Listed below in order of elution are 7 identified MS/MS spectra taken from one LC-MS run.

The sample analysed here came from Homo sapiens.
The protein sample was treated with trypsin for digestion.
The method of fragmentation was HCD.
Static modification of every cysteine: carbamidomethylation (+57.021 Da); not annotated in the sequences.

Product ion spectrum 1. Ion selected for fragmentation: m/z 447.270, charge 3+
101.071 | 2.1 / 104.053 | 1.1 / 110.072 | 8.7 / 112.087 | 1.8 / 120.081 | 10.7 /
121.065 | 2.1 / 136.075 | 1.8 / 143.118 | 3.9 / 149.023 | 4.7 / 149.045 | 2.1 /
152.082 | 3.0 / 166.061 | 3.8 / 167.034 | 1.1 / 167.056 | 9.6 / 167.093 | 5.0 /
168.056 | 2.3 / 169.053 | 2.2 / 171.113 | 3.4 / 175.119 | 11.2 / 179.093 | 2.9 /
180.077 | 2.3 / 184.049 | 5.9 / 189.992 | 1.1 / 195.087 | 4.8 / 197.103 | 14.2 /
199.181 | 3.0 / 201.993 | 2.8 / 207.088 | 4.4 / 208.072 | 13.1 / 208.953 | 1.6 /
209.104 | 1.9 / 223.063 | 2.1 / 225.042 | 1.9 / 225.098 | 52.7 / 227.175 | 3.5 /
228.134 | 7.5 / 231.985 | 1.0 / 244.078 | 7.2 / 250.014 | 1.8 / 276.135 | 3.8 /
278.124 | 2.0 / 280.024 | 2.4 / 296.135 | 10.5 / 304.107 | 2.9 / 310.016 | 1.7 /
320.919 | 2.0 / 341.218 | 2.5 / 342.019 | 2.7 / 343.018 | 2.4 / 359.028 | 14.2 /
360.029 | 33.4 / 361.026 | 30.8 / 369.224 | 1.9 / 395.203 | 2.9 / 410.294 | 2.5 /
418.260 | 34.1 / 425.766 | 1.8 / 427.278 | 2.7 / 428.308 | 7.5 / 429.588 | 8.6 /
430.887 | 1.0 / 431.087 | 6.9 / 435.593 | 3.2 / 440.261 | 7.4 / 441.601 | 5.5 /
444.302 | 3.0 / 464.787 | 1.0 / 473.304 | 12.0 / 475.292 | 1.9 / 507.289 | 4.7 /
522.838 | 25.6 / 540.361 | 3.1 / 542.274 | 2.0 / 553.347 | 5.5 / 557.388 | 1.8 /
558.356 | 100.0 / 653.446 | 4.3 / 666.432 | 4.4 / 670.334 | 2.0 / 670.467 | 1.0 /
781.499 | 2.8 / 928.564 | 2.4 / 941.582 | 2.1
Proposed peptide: SHAVFQIILRR
Conf.: 99%
Modified residues: none; Molecular formula: C61H102N20O14; Calculated mass: 1338.7884 Da; Matched intensity: 57%; Protein: Kinesin-like protein KIF2A (KIF2A, O00139); Location: 435-445
Ion assignments: 175.119 (y_1) | 444.302 (y_3) | 557.388 (y_4) | 670.467 (y_5) | 473.304 (y_7^2) | 522.838 (y_8^2) | 558.356 (y_9^2) | 418.260 (y_10^3) | 225.098 (b_2) | 296.135 (b_3) | 395.203 (b_4) | 542.274 (b_5) | 670.334 (b_6) | 427.278 (y_3-17) | 540.361 (y_4-17) | 653.446 (y_5-17) | 781.499 (y_6-17) | 928.564 (y_7-17) | 464.787 (y_7-17^2) | 207.088 (b_2-18) | 278.124 (b_3-18) | 197.103 (a_2) | 143.118 (int AV-28) | 171.113 (int AV) | 199.181 (int II-28) | 209.104 (int HA) | 227.175 (int II) | 276.135 (int FQ) | 101.071 (Imm-Q) | 110.072 (Imm-H) | 112.087 (Imm-R-17) | 120.081 (Imm-F)

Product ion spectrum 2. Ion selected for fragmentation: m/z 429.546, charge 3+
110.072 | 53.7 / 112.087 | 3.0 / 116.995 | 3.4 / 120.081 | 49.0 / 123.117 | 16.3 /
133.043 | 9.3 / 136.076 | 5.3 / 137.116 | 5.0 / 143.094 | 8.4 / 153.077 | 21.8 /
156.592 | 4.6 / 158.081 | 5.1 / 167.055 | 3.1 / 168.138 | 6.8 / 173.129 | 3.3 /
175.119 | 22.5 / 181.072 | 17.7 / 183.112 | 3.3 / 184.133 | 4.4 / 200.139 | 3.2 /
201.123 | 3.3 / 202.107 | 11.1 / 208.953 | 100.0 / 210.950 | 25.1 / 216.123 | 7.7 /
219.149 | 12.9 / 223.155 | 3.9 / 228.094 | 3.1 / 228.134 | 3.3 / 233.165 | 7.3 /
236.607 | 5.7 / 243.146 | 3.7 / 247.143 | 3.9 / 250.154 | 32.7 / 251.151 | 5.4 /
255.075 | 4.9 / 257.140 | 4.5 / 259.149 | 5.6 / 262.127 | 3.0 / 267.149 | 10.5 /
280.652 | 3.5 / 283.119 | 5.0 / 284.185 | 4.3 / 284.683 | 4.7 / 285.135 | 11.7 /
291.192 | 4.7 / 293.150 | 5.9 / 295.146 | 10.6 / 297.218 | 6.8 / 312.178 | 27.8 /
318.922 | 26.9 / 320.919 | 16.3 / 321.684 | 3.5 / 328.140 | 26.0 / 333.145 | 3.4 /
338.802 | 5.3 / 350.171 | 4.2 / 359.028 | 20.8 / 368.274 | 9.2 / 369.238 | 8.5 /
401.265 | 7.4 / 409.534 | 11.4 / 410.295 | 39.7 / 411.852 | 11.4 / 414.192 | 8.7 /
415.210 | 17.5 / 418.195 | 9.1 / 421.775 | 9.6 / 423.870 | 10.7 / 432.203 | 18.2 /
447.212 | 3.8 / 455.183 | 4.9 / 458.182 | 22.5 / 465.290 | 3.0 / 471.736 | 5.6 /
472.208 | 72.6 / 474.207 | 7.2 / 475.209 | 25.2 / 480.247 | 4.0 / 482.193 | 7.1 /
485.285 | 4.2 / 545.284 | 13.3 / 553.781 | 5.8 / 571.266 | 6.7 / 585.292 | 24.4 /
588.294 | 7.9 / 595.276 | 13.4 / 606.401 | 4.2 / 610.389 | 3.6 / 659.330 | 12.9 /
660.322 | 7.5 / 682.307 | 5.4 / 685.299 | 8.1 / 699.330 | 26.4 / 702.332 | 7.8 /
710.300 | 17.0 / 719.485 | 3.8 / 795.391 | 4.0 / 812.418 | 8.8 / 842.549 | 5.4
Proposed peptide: [Carbamyl]-HFFINICHR
Conf.: 99%
Modified residues: carbamylation on the N-terminus; Molecular formula: C58H83N19O13S; Calculated mass: 1285.6138 Da; Matched intensity: 39%; Protein: Cation-independent mannose-6-phosphate receptor (IGF2R, P11717); Location: 513-521
Ion assignments: 175.119 (y_1) | 312.178 (y_2) | 156.592 (y_2^2) | 472.208 (y_3) | 236.607 (y_3^2) | 585.292 (y_4) | 293.150 (y_4^2) | 699.330 (y_5) | 350.171 (y_5^2) | 812.418 (y_6) | 480.247 (y_7^2) | 553.781 (y_8^2) | 181.072 (b_1) | 328.140 (b_2) | 475.209 (b_3) | 588.294 (b_4) | 702.332 (b_5) | 455.183 (y_3-17) | 228.094 (y_3-17^2) | 682.307 (y_5-17) | 795.391 (y_6-17) | 471.736 (y_7-17^2) | 153.077 (a_1) | 447.212 (a_3) | 423.870 (precursor-17^3) | 110.072 (Imm-H) | 112.087 (Imm-R-17) | 120.081 (Imm-F) | 133.043 (Imm-C(cam))

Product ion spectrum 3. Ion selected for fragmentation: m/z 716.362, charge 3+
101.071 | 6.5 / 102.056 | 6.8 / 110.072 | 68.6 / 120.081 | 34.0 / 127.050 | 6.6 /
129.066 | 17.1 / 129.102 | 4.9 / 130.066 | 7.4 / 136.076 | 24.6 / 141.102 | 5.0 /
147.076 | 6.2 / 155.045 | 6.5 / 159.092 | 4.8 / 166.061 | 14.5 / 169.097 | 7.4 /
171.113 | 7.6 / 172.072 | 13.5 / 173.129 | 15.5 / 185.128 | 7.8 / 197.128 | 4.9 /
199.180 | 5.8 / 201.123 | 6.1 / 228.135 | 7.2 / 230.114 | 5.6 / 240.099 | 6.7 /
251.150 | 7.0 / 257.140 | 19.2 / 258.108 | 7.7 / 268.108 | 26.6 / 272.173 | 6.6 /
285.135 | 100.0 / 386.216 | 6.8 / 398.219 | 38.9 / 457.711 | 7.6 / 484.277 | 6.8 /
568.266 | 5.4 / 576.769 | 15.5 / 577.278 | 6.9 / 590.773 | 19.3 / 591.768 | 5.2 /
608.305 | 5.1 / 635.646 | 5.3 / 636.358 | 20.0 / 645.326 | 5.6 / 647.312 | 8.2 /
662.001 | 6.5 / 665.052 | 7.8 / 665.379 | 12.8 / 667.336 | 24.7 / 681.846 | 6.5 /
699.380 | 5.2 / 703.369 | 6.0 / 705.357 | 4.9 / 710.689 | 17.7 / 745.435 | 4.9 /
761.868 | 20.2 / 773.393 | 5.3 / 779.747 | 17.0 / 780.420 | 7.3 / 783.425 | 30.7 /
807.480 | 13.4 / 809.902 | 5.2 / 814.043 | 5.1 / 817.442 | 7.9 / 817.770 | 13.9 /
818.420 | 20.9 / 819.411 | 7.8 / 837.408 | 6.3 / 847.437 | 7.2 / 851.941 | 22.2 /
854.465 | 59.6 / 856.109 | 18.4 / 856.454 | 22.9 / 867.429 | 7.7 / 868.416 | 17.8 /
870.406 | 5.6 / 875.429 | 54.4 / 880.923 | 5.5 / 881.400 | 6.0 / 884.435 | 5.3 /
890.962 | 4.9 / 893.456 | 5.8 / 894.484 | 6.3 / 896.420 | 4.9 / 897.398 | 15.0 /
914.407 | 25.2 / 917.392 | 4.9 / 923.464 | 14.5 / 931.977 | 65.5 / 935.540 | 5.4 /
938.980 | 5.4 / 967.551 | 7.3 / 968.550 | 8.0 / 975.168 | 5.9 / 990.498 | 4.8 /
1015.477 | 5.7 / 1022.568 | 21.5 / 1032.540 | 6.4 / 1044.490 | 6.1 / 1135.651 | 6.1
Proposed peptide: FHINLCSGNHIAFHLNPR
Conf.: 99%
Modified residues: only the fixed ones; Molecular formula: C96H143N31O24S; Calculated mass: 2146.0643 Da; Matched intensity: 52%; Protein: Galectin-9 (LGALS9, O00182); Location: 254-271
Ion assignments: 272.173 (y_2) | 386.216 (y_3) | 636.358 (y_5) | 783.425 (y_6) | 854.465 (y_7) | 967.551 (y_8) | 484.277 (y_8^2) | 681.846 (y_12^2) | 761.868 (y_13^2) | 818.420 (y_14^2) | 875.429 (y_15^2) | 931.977 (y_16^2) | 667.336 (y_17^3) | 285.135 (b_2) | 398.219 (b_3) | 590.773 (b_10^2) | 647.312 (b_11^2) | 809.902 (y_14-17^2) | 923.464 (y_16-17^2) | 257.140 (a_2) | 710.689 (precursor-17^3) | 172.072 (int GN) | 185.128 (int IA) | 228.135 (int IN) | 251.150 (int HI) | 110.072 (Imm-H) | 120.081 (Imm-F) | 968.550 (y_8+i)

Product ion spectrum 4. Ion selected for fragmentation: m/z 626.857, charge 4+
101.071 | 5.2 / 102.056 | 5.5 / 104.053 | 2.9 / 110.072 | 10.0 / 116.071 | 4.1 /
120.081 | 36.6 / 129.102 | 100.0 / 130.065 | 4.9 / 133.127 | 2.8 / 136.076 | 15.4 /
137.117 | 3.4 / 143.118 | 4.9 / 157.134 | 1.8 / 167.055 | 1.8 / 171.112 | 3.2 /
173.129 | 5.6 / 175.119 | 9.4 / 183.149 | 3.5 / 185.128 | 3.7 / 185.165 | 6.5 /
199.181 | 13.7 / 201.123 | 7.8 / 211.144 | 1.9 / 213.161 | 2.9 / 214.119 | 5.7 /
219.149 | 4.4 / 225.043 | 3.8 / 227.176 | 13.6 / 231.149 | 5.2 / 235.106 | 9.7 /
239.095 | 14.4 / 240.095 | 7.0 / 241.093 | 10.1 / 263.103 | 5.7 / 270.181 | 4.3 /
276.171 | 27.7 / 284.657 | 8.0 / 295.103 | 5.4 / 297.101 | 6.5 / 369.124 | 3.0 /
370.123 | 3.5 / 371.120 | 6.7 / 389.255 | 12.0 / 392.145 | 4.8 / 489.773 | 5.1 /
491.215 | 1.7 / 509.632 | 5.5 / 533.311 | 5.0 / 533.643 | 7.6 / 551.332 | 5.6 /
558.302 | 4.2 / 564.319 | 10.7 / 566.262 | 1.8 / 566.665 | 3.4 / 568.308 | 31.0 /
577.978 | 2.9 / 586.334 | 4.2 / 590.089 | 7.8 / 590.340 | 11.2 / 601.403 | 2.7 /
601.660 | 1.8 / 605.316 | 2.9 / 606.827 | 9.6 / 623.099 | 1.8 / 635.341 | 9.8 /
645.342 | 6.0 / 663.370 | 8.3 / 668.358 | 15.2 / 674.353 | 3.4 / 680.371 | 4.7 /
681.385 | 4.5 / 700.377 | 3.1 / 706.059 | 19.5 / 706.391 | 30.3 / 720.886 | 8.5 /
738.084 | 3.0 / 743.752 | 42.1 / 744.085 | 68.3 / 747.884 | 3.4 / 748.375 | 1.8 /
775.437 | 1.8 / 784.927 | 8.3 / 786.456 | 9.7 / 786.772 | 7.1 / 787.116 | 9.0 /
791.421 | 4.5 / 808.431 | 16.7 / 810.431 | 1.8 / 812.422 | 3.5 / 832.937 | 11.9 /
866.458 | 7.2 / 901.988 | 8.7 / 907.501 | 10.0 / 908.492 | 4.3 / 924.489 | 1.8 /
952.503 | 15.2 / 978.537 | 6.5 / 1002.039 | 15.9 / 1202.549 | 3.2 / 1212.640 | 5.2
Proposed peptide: FKIIVTAYKDLPHAVQETFKR
Conf.: 99%
Modified residues: none; Molecular formula: C118H186N30O30; Calculated mass: 2503.3951 Da; Matched intensity: 62%; Protein: Retinoblastoma-associated protein (RB1, P06400); Location: 721-741
Ion assignments: 175.119 (y_1) | 551.332 (y_4) | 680.371 (y_5) | 808.431 (y_6) | 907.501 (y_7) | 978.537 (y_8) | 489.773 (y_8^2) | 558.302 (y_9^2) | 1212.640 (y_10) | 606.827 (y_10^2) | 663.370 (y_11^2) | 720.886 (y_12^2) | 784.927 (y_13^2) | 866.458 (y_14^2) | 577.978 (y_14^3) | 901.988 (y_15^2) | 601.660 (y_15^3) | 952.503 (y_16^2) | 635.341 (y_16^3) | 1002.039 (y_17^2) | 668.358 (y_17^3) | 706.059 (y_18^3) | 743.752 (y_19^3) | 786.456 (y_20^3) | 590.089 (y_20^4) | 276.171 (b_2) | 389.255 (b_3) | 601.403 (b_5) | 590.340 (b_10^2) | 509.632 (b_13^3) | 533.311 (b_14^3) | 143.118 (int AV-28) | 171.112 (int AV) | 173.129 (int VT-28) | 183.149 (int LP-28) | 185.165 (int IV-28) | 199.181 (int II-28) | 201.123 (int VT) | 211.144 (int LP) | 213.161 (int IV) | 227.176 (int II) | 235.106 (int AY) | 101.071 (Imm-Q) | 102.056 (Imm-E) | 110.072 (Imm-H) | 120.081 (Imm-F) | 136.076 (Imm-Y) | 533.643 (b_14^3+i) | 706.391 (y_18^3+i) | 744.085 (y_19^3+i)

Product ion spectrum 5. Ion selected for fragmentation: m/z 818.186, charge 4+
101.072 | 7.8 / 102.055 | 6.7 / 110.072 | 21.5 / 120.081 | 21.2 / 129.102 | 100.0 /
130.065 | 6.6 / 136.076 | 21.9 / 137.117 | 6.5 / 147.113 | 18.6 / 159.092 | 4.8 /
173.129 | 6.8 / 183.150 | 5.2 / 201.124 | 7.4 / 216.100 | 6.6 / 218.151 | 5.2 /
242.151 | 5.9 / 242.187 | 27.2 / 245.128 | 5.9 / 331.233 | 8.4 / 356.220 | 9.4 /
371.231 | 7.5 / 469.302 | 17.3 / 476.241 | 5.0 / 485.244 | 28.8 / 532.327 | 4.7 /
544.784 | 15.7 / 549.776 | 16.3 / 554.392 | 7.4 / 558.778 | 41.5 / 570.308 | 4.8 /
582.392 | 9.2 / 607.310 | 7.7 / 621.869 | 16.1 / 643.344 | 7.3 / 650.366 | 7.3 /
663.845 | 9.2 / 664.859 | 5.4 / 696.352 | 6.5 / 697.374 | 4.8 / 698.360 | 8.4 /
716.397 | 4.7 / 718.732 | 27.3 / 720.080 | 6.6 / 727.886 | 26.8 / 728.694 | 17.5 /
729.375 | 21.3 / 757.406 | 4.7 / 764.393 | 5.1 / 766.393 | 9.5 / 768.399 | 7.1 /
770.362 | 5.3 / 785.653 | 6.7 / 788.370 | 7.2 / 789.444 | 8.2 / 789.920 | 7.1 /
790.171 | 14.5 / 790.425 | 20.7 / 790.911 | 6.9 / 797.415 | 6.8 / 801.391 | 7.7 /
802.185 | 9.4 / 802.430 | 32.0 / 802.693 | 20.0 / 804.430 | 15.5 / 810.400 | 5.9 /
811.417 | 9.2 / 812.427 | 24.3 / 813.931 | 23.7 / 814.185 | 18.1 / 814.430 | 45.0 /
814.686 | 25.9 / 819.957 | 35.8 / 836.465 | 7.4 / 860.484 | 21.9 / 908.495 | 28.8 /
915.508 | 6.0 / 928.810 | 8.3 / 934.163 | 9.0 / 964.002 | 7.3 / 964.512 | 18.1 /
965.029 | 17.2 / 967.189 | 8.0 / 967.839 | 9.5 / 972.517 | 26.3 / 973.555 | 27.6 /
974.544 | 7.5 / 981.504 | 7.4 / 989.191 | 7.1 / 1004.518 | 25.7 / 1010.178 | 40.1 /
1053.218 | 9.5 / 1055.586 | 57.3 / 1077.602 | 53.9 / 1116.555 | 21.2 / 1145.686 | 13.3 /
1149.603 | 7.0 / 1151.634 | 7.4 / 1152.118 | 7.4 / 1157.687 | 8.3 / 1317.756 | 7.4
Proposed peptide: LKEVQM[Oxidation]HSFPLQFTLHCALLANKTDLAK
Conf.: 99%
Modified residues: oxidation on M6; Molecular formula: C147H237N39O41S2; Calculated mass: 3268.7101 Da; Matched intensity: 60%; Protein: Leucine-rich PPR motif-containing protein, mitochondrial (LRPPRC, P42704); Location: 397-424
Ion assignments: 147.113 (y_1) | 218.151 (y_2) | 331.233 (y_3) | 789.444 (y_7) | 860.484 (y_8) | 973.555 (y_9) | 1157.687 (y_11) | 908.495 (y_16^2) | 972.517 (y_17^2) | 1077.602 (y_19^2) | 718.732 (y_19^3) | 934.163 (y_24^3) | 967.189 (y_25^3) | 1010.178 (y_26^3) | 789.920 (y_27^4) | 242.187 (b_2) | 371.231 (b_3) | 485.244 (b_8^2) | 1116.555 (b_9) | 558.778 (b_9^2) | 607.310 (b_10^2) | 663.845 (b_11^2) | 727.886 (b_12^2) | 728.694 (b_18^3) | 766.393 (b_19^3) | 129.102 (y_1-18) | 201.124 (y_2-17) | 650.366 (y_12-18^2) | 964.002 (y_17-17^2) | 476.241 (b_8-18^2) | 549.776 (b_9-18^2) | 1149.603 (b_10-64) | 802.185 (precursor-64^4) | 813.931 (precursor-17^4) | 101.072 (Imm-Q) | 102.055 (Imm-E) | 110.072 (Imm-H) | 120.081 (Imm-F) | 790.171 (y_27^4+i) | 790.425 (y_27^4+2i) | 802.430 (precursor-64^4+i) | 814.185 (precursor-17^4+i) | 814.430 (precursor-17^4+2i) | 814.686 (precursor-17^4+3i)

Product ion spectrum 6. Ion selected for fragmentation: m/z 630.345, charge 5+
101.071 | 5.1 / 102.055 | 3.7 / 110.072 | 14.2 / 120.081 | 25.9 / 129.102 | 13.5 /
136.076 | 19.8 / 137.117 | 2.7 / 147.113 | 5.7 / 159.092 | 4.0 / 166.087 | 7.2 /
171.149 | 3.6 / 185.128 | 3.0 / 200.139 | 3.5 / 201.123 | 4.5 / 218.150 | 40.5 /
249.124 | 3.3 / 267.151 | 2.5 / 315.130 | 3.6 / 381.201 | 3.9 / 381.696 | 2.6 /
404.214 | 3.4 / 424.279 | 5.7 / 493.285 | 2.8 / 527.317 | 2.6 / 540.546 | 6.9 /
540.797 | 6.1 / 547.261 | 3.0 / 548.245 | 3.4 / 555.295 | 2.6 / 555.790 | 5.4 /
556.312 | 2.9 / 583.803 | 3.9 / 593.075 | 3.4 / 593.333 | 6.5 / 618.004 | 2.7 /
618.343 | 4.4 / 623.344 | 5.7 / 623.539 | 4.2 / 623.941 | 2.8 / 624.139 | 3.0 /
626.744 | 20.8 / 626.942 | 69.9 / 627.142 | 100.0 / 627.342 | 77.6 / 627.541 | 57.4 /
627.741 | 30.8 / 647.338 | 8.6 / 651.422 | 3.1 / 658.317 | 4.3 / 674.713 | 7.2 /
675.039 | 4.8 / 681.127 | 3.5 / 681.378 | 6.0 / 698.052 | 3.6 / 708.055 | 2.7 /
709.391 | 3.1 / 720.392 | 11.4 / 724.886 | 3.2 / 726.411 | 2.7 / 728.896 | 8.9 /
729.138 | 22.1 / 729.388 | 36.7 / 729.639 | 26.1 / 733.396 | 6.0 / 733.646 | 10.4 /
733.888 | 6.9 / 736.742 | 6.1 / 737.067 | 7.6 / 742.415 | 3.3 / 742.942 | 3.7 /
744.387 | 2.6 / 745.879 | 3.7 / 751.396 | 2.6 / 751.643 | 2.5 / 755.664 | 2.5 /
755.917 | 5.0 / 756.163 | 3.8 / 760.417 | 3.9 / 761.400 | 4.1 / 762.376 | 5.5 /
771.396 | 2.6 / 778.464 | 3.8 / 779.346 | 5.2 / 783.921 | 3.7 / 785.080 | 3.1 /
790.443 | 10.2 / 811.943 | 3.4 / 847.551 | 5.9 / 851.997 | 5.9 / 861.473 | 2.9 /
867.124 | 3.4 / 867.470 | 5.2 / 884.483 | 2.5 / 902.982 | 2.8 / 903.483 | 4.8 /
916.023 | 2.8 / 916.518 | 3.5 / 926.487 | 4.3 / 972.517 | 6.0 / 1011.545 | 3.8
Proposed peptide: QGELHLTPLHGILQLRPSFSYLDKADAK
Conf.: 90%
Modified residues: none; Molecular formula: C143H227N39O41; Calculated mass: 3146.6877 Da; Matched intensity: 61%; Protein: DNA-directed RNA polymerase III subunit RPC5 (POLR3E, Q9NVU0); Location: 121-148
Ion assignments: 147.113 (y_1) | 218.150 (y_2) | 404.214 (y_4) | 647.338 (y_6) | 760.417 (y_7) | 926.487 (y_16^2) | 618.004 (y_16^3) | 1011.545 (y_18^2) | 674.713 (y_18^3) | 720.392 (y_19^3) | 790.443 (y_21^3) | 593.333 (y_26^5) | 315.130 (b_3) | 742.415 (b_20^3) | 129.102 (y_1-18) | 200.139 (y_2-18) | 201.123 (y_2-17) | 547.261 (b_5-18) | 548.245 (b_5-17) | 761.400 (b_7-18) | 762.376 (b_7-17) | 381.201 (b_7-18^2) | 381.696 (b_7-17^2) | 972.517 (b_9-17) | 555.295 (b_10-17^2) | 583.803 (b_11-17^2) | 101.071 (a_1) | 626.744 (precursor-18^5) | 626.942 (precursor-17^5) | 102.055 (Imm-E) | 110.072 (Imm-H) | 120.081 (Imm-F) | 136.076 (Imm-Y) | 618.343 (y_16^3+i) | 627.142 (precursor-17^5+i) | 627.342 (precursor-17^5+2i) | 627.541 (precursor-17^5+3i)

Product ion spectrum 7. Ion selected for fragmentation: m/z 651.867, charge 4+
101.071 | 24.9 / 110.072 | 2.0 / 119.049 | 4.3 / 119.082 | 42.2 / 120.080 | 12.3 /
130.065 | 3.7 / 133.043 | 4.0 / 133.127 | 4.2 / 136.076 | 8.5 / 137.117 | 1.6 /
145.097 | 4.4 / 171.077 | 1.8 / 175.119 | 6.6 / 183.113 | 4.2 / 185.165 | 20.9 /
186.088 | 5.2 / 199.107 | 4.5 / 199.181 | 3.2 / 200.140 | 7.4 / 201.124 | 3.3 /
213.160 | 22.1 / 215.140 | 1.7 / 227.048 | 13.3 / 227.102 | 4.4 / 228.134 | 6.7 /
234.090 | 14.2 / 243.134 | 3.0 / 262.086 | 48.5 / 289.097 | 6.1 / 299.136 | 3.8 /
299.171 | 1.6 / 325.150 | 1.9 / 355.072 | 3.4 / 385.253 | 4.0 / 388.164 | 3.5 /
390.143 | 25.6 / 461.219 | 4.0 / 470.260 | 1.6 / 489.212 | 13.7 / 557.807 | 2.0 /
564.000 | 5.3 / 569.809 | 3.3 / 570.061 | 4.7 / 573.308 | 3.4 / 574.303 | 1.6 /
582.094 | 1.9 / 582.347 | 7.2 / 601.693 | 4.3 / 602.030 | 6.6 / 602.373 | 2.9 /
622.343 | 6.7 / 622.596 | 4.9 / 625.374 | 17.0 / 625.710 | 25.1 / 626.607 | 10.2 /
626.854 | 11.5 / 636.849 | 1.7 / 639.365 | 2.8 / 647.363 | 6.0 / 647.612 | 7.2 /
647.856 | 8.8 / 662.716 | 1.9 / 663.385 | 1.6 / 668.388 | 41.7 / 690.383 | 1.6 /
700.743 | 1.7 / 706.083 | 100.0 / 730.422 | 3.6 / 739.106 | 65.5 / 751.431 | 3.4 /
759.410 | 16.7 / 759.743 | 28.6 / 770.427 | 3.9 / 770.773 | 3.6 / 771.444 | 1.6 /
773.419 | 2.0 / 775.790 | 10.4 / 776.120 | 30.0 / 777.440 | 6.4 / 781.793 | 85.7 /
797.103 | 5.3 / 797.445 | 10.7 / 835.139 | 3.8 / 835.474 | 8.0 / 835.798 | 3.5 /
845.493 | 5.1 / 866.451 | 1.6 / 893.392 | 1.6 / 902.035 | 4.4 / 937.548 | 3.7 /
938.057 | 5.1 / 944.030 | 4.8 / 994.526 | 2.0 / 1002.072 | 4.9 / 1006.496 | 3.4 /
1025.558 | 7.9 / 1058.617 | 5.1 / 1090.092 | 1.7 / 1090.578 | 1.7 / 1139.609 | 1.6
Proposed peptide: TCQVLEALNVLVNRPNIREPLR
Conf.: 90%
Modified residues: only the fixed ones; Molecular formula: C112H194N36O33S; Calculated mass: 2603.4330 Da; Matched intensity: 66%; Protein: Ubiquitin/ISG15-conjugating enzyme E2 L6 (UBE2L6, O14933); Location: 101-122
Ion assignments: 175.119 (y_1) | 385.253 (y_3) | 845.493 (y_14^2) | 564.000 (y_14^3) | 902.035 (y_15^2) | 601.693 (y_15^3) | 937.548 (y_16^2) | 625.374 (y_16^3) | 1002.072 (y_17^2) | 668.388 (y_17^3) | 1058.617 (y_18^2) | 706.083 (y_18^3) | 739.106 (y_19^3) | 781.793 (y_20^3) | 835.139 (y_21^3) | 626.607 (y_21^4) | 262.086 (b_2) | 390.143 (b_3) | 489.212 (b_4) | 730.422 (y_12-17^2) | 234.090 (a_2) | 461.219 (a_4) | 647.363 (precursor-18^4) | 647.612 (precursor-17^4) | 185.165 (int VL-28) | 199.107 (int EP-28) | 200.140 (int QV-28) | 213.160 (int VL) | 215.140 (int LE-28) | 227.102 (int EP) | 228.134 (int QV) | 243.134 (int LE) | 289.097 (int CQ) | 299.171 (int ALN) | 388.164 (int CQV) | 470.260 (int QVLE) | 101.071 (Imm-Q) | 133.043 (Imm-C(cam)) | 602.030 (y_15^3+i) | 625.710 (y_16^3+i) | 626.854 (y_21^4+i) | 835.474 (y_21^3+i) | 938.057 (y_16^2+i)